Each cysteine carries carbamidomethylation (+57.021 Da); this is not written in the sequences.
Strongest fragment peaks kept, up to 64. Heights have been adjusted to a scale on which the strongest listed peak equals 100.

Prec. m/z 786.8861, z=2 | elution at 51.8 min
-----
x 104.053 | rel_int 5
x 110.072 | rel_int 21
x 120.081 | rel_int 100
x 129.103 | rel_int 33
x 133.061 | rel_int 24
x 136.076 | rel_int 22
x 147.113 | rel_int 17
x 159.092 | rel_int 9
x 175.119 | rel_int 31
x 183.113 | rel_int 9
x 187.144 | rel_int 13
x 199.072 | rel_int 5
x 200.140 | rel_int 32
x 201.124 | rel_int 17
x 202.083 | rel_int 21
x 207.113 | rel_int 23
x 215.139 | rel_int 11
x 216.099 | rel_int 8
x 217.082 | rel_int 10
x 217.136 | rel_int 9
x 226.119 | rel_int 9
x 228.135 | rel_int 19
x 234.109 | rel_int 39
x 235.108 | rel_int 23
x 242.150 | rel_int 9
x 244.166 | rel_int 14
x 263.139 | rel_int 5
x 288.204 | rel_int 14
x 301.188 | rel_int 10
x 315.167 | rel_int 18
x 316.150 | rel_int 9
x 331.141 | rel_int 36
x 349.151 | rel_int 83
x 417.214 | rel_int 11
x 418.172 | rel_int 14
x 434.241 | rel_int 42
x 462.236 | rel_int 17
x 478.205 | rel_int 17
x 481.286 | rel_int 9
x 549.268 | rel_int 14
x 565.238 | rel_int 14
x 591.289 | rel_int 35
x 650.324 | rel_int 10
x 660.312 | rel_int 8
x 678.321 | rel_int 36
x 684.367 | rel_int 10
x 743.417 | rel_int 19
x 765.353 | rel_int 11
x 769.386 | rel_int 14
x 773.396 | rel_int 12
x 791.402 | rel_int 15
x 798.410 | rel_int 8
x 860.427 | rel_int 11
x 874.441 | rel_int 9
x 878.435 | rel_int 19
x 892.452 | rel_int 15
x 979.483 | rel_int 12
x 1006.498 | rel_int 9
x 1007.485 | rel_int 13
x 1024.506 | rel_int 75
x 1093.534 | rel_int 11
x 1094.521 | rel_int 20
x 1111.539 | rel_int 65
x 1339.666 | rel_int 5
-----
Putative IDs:
- FSNISPENHISLTN	0.99
Mods: none
Theoretical neutral mass: 1571.7580 Da
Explained intensity: 69%
Organism: Homo sapiens
Fragment assignments: y1 +N (133.061) | y2 +T (234.109) | y6 (684.367) | y7 +N (798.410) | y9 +PE (1024.506) | y10 +S (1111.539) | b2 +FS (235.108) | b3 +N (349.151) | b4 +I (462.236) | b5 +S (549.268) | b12 (1339.666) | y2-H2O (216.099) | y2-NH3 (217.082) | y9-H2O (1006.498) | y9-NH3 (1007.485) | y10-H2O (1093.534) | y10-NH3 (1094.521) | b3-H2O (331.141) | a2 (207.113) | a4 (434.241) | int. IS-H2O (183.113) | int. LT-CO (187.144) | int. NI-CO (200.140) | int. IS (201.124) | int. SN (202.083) | int. LT (215.139) | int. NI (228.135) | int. SNI (315.167) | int. PENH (478.205) | int. PENHI (591.289) | int. PENHIS (678.321) | immonium H (110.072) | immonium F (120.081)

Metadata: Sample: Homo sapiens. Sample details: material: kidney tissue; method: LC-MS/MS, Q Exactive HF. Fragment ions were generated by HCD.